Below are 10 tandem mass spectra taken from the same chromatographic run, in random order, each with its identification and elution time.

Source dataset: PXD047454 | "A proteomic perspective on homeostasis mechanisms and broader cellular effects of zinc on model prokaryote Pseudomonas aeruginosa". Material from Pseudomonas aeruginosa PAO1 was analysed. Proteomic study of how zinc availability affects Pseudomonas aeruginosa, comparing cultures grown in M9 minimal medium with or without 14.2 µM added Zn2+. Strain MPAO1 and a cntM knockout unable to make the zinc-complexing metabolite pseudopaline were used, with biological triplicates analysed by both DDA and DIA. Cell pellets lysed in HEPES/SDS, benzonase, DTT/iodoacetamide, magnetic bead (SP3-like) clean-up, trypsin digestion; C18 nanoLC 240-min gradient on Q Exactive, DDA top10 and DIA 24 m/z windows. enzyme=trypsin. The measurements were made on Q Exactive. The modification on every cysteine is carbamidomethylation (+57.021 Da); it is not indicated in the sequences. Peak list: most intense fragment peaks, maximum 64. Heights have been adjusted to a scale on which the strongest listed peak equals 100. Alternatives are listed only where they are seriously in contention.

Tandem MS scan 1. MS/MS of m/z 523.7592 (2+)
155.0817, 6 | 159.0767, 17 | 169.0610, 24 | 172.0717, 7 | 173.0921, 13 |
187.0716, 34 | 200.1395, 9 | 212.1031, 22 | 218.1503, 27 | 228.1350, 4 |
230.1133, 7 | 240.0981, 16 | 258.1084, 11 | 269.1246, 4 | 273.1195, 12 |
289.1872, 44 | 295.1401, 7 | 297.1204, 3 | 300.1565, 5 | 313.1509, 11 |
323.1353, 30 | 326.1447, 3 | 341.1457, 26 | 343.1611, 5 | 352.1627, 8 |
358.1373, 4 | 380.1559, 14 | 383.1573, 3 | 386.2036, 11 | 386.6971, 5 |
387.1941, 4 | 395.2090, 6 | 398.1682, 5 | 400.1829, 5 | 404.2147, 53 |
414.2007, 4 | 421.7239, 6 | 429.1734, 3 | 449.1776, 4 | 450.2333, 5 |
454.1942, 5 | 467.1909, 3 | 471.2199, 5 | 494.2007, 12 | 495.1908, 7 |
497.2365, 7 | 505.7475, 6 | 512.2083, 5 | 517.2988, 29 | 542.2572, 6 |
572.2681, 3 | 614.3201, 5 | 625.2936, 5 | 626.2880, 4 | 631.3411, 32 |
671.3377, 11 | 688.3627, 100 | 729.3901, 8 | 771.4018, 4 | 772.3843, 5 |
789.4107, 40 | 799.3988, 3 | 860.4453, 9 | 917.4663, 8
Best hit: EGATGNIDAAK, 99%
What each peak is:
* 155.08 = int AT-H2O
* 159.08 = a_2
* 169.06 = b_2-H2O
* 172.07 = int GN
* 173.09 = int AT
* 187.07 = b_2
* 200.14 = y_2-H2O
* 218.15 = y_2
* 228.14 = int NI
* 230.11 = a_3
* 240.10 = b_3-H2O
* 258.11 = b_3
* 273.12 = int TGN
* 289.19 = y_3
* 300.16 = int IDA
* 341.15 = b_4-H2O
* 343.16 = int NID
* 386.20 = y_4-H2O
* 386.70 = y_8-NH3²⁺
* 395.21 = y_8²⁺
* 398.17 = b_5-H2O
* 400.18 = int GNID
* 404.21 = y_4
* 414.20 = int NIDA
* 421.72 = y_9-H2O²⁺
* 450.23 = y_10-H2O²⁺
* 512.21 = b_6-H2O
* 517.30 = y_5
* 614.32 = y_6-NH3
* 625.29 = b_7-H2O
* 631.34 = y_6
* 671.34 = y_7-NH3
* 688.36 = y_7
* 771.40 = y_8-H2O
* 772.38 = y_8-NH3
* 789.41 = y_8
* 860.45 = y_9
* 917.47 = y_10
tR = 23.4 min

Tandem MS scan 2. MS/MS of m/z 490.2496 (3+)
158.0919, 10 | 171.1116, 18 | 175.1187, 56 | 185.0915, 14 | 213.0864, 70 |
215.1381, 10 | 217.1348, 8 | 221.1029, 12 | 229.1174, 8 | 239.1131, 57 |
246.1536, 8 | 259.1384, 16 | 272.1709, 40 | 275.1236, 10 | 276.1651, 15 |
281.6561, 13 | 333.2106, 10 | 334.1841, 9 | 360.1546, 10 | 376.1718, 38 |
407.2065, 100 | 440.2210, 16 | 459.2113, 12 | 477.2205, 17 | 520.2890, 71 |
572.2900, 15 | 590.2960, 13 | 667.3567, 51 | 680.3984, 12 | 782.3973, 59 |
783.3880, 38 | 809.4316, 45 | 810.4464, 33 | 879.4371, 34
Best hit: THHTLPDFIMTR, 99%
What each peak is:
* 158.09 = y_1-NH3
* 175.12 = y_1
* 185.09 = int PD-CO
* 213.09 = int PD
* 215.14 = int TL
* 221.10 = b_2-H2O
* 239.11 = b_2
* 259.14 = y_2-NH3
* 275.12 = int HH
* 276.17 = y_2
* 334.18 = y_5²⁺
* 360.15 = int PDF
* 376.17 = b_3
* 407.21 = y_3
* 440.22 = y_7²⁺
* 459.21 = b_4-H2O
* 477.22 = b_4
* 520.29 = y_4
* 572.29 = b_5-H2O
* 590.30 = b_5
* 667.36 = y_5
* 879.44 = y_7
tR = 116.5 min

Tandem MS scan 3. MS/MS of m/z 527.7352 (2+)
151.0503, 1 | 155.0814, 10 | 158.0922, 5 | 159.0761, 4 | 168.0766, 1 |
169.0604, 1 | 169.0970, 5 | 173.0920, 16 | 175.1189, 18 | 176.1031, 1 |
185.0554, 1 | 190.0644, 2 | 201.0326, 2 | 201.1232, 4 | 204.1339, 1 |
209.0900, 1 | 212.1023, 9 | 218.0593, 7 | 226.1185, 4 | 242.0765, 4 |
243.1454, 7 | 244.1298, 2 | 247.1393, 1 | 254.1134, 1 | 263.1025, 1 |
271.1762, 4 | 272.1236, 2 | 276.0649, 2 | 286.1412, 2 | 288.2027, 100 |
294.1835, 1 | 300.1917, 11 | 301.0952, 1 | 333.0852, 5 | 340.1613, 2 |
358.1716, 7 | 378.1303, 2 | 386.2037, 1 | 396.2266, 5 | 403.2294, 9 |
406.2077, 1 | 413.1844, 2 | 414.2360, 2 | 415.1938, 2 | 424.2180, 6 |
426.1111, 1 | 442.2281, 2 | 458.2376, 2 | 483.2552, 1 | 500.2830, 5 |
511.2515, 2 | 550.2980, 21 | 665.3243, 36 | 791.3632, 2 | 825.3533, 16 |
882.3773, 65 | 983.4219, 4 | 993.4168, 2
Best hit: ATGCDFDLR, 99%
What each peak is:
* 155.08 = b_2-H2O
* 158.09 = y_1-NH3
* 159.08 = int TG
* 173.09 = b_2
* 175.12 = y_1
* 190.06 = int GC-CO
* 212.10 = b_3-H2O
* 218.06 = int GC
* 263.10 = int DF
* 271.18 = y_2-NH3
* 276.06 = int CD
* 288.20 = y_2
* 333.09 = int GCD
* 378.13 = int DFD
* 386.20 = y_3-NH3
* 403.23 = y_3
* 413.18 = y_6²⁺
* 550.30 = y_4
* 665.32 = y_5
* 825.35 = y_6
* 882.38 = y_7
* 983.42 = y_8
tR = 75.6 min

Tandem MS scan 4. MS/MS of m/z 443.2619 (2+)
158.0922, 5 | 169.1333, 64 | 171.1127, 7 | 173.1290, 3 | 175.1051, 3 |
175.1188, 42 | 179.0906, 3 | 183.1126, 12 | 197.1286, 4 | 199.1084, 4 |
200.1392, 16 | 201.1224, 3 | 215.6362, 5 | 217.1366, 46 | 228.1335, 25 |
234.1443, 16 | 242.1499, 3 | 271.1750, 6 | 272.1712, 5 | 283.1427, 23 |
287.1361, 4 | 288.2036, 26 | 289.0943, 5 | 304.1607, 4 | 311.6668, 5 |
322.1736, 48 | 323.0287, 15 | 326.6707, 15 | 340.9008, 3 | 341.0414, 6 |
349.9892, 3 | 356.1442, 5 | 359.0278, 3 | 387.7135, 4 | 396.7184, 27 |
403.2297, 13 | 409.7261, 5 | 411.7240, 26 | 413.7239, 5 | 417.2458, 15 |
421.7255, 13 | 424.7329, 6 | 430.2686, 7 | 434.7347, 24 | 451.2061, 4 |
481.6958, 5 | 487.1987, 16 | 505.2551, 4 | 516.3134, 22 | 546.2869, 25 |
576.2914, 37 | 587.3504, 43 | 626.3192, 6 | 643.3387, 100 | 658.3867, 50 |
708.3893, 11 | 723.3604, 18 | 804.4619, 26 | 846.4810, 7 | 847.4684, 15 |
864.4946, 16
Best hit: GAVAALVER, 99%
What each peak is:
* 158.09 = y_1-NH3
* 175.12 = y_1
* 200.14 = a_3
* 228.13 = b_3
* 242.15 = int AVA
* 287.14 = y_2-NH3
* 304.16 = y_2
* 403.23 = y_3
* 516.31 = y_4
* 587.35 = y_5
* 658.39 = y_6
tR = 68.9 min

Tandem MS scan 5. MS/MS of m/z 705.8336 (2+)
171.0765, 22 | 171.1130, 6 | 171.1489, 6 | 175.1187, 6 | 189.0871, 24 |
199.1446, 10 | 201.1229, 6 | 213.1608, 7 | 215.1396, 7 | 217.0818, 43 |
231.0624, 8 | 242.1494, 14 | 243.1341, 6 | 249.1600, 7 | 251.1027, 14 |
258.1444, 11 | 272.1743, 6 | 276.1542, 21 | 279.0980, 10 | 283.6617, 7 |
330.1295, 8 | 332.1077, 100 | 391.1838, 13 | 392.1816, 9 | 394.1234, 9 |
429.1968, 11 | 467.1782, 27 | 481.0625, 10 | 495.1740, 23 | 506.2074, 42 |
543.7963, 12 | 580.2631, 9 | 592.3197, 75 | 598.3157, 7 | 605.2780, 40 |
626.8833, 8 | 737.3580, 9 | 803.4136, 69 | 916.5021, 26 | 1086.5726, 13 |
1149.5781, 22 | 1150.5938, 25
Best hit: TDDYLVVVDDEK, 99%
What each peak is:
* 171.15 = int VV-CO
* 189.09 = a_2
* 199.14 = int VV
* 213.16 = int LV
* 217.08 = b_2
* 231.06 = int DD
* 251.10 = int DY-CO
* 258.14 = y_2-H2O
* 276.15 = y_2
* 279.10 = int DY
* 330.13 = int VDD
* 332.11 = b_3
* 391.18 = y_3
* 392.18 = int DYL
* 394.12 = int DDY
* 429.20 = int VVDD
* 467.18 = a_4
* 495.17 = b_4
* 506.21 = y_4
* 605.28 = y_5
* 803.41 = y_7
* 916.50 = y_8
tR = 111.5 min

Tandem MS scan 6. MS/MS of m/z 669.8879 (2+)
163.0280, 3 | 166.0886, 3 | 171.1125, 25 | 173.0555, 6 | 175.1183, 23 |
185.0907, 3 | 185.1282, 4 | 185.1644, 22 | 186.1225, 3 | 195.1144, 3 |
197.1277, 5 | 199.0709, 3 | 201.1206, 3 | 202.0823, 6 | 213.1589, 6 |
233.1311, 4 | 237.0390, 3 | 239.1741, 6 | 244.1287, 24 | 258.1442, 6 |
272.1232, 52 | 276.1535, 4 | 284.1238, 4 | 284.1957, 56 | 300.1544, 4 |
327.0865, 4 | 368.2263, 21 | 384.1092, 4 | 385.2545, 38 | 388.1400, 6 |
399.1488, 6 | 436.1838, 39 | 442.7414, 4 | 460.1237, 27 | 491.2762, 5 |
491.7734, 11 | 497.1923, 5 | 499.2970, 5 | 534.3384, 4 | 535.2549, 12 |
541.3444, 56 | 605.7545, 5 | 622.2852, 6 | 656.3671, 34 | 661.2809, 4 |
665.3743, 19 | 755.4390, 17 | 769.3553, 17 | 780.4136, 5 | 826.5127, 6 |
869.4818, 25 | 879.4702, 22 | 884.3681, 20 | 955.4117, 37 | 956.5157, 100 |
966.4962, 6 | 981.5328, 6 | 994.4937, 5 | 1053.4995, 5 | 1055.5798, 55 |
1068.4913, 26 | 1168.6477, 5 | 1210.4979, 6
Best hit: GIIVSNVDGVPIR, 99%
What each peak is:
* 171.11 = b_2
* 175.12 = y_1
* 185.16 = int IV-CO
* 197.13 = int VP
* 202.08 = int SN
* 213.16 = int IV
* 284.20 = b_3
* 368.23 = y_3-NH3
* 385.25 = y_3
* 541.34 = y_5
* 656.37 = y_6
* 755.44 = y_7
* 869.48 = y_8
* 956.52 = y_9
* 1055.58 = y_10
Looks chimeric with: DGVIADFSVCEK/2 at m/z 670.31, with b_2 173.06, b_3 272.12, y_2 276.15, y_3 436.18, y_4 535.25, y_5 622.29, y_6 769.36, y_8 955.41
tR = 118.9 min

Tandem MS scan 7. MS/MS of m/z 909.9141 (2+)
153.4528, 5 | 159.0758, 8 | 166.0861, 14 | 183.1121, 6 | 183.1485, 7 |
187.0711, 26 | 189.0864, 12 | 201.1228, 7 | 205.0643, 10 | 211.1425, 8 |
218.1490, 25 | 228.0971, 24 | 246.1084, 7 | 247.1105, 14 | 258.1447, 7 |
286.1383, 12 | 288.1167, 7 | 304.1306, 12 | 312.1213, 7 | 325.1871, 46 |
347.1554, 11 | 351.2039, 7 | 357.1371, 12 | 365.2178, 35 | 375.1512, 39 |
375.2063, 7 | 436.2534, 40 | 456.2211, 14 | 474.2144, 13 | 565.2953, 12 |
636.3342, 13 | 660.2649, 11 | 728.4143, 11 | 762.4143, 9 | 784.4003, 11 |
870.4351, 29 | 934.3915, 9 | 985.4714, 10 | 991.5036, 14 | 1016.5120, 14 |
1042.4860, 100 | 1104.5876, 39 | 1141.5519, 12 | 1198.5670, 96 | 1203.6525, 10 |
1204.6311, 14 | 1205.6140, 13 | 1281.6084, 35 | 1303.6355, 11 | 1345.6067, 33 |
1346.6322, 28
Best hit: STGEVM[+15.9949]GVGDSFAEAFAK, 99%
What each peak is:
* 159.08 = int TG
* 187.07 = int GE
* 189.09 = b_2
* 201.12 = y_2-NH3
* 205.06 = int M[+15.9949]G
* 218.15 = y_2
* 228.10 = b_3-H2O
* 246.11 = b_3
* 247.11 = int VM[+15.9949]
* 286.14 = int GEV
* 288.12 = int TGE
* 304.13 = int VM[+15.9949]G
* 347.16 = a_4
* 357.14 = b_4-H2O
* 365.22 = y_3
* 375.15 = b_4
* 436.25 = y_4
* 474.21 = b_5
* 565.30 = y_5
* 636.33 = y_6
* 660.26 = b_7-H2O
* 870.44 = y_8
* 985.47 = y_9
* 1042.49 = y_10
* 1141.55 = y_11
* 1198.57 = y_12
* 1281.61 = y_13-CH4SO
* 1345.61 = y_13
tR = 143.3 min

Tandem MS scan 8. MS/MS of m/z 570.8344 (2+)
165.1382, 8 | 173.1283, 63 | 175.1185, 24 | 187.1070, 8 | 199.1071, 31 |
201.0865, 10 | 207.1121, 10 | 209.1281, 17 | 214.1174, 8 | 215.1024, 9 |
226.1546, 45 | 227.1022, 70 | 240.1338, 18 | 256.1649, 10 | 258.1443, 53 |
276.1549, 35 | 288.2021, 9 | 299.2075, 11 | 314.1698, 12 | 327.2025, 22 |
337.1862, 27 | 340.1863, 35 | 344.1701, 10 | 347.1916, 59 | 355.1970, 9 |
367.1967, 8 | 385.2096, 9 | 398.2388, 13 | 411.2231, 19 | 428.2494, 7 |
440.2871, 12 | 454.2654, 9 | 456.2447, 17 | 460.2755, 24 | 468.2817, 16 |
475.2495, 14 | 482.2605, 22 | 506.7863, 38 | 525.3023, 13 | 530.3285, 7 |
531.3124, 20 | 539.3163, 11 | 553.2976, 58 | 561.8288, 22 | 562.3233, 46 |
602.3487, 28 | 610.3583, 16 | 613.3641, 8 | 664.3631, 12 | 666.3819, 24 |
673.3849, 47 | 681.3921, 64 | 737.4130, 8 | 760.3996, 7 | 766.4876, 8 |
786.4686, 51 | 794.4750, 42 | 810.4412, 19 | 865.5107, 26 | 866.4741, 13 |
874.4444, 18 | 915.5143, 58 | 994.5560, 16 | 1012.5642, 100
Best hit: KPELAAAIAEK, 99%
What each peak is:
* 199.11 = int PE-CO
* 201.09 = int AE
* 209.13 = b_2-NH3
* 214.12 = int AAA
* 226.15 = b_2
* 227.10 = int PE
* 256.16 = int LAA
* 258.14 = y_2-H2O
* 276.15 = y_2
* 314.17 = int ELA
* 327.20 = a_3
* 337.19 = b_3-H2O
* 340.19 = int PEL
* 347.19 = y_3
* 355.20 = b_3
* 385.21 = int ELAA
* 411.22 = int PELA
* 440.29 = a_4
* 460.28 = y_4
* 468.28 = b_4
* 482.26 = int PELAA
* 506.79 = y_10²⁺
* 531.31 = y_5
* 539.32 = b_5
* 553.30 = int PELAAA
* 561.83 = precursor-H2O²⁺
* 562.32 = precursor-NH3²⁺
* 602.35 = y_6
* 610.36 = b_6
* 664.36 = b_7-NH3
* 673.38 = y_7
* 681.39 = b_7
* 786.47 = y_8
* 794.48 = b_8
* 865.51 = b_9
* 915.51 = y_9
* 994.56 = b_10
* 1012.56 = y_10
tR = 59.5 min

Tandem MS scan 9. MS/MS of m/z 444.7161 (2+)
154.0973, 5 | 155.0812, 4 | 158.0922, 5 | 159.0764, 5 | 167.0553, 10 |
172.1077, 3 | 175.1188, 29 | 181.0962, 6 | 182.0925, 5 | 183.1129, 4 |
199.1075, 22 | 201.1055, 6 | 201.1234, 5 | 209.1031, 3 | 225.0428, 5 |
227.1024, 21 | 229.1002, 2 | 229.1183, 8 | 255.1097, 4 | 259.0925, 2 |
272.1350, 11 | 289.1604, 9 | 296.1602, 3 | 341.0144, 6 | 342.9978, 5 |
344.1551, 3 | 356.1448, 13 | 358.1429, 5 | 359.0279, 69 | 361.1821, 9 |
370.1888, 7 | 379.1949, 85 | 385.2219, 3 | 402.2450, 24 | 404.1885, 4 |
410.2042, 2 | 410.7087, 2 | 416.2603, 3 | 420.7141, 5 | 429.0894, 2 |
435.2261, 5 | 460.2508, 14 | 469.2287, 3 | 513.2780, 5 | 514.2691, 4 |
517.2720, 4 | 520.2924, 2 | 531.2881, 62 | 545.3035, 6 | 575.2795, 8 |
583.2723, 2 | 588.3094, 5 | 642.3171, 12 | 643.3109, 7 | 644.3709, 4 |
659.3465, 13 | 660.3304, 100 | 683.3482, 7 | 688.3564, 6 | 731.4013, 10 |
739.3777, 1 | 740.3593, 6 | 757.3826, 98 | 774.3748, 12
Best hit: MPEEINR, 99%
What each peak is:
* 158.09 = y_1-NH3
* 175.12 = y_1
* 199.11 = int PE-CO
* 201.11 = a_2
* 227.10 = int PE
* 229.10 = b_2
* 259.09 = int EE
* 272.14 = y_2-NH3
* 289.16 = y_2
* 356.14 = int PEE
* 358.14 = b_3
* 370.19 = y_6-H2O²⁺
* 379.19 = y_6²⁺
* 385.22 = y_3-NH3
* 402.25 = y_3
* 469.23 = int PEEI
* 513.28 = y_4-H2O
* 531.29 = y_4
* 583.27 = int PEEIN
* 642.32 = y_5-H2O
* 660.33 = y_5
* 739.38 = y_6-H2O
* 740.36 = y_6-NH3
* 757.38 = y_6
tR = 39.0 min

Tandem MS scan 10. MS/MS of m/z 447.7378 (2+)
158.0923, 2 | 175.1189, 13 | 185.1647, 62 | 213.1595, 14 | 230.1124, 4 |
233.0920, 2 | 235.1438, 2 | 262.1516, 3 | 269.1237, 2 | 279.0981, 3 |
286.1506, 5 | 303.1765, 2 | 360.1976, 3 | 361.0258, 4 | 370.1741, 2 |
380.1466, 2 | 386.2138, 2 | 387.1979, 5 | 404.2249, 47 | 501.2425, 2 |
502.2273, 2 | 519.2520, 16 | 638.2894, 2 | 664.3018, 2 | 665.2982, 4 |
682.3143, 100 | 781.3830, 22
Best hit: IVYDTQR, 98%
What each peak is:
* 158.09 = y_1-NH3
* 175.12 = y_1
* 185.16 = a_2
* 213.16 = b_2
* 230.11 = int TQ
* 279.10 = int YD
* 286.15 = y_2-NH3
* 303.18 = y_2
* 380.15 = int YDT
* 386.21 = y_3-H2O
* 387.20 = y_3-NH3
* 404.22 = y_3
* 501.24 = y_4-H2O
* 502.23 = y_4-NH3
* 519.25 = y_4
* 664.30 = y_5-H2O
* 682.31 = y_5
* 781.38 = y_6
tR = 32.6 min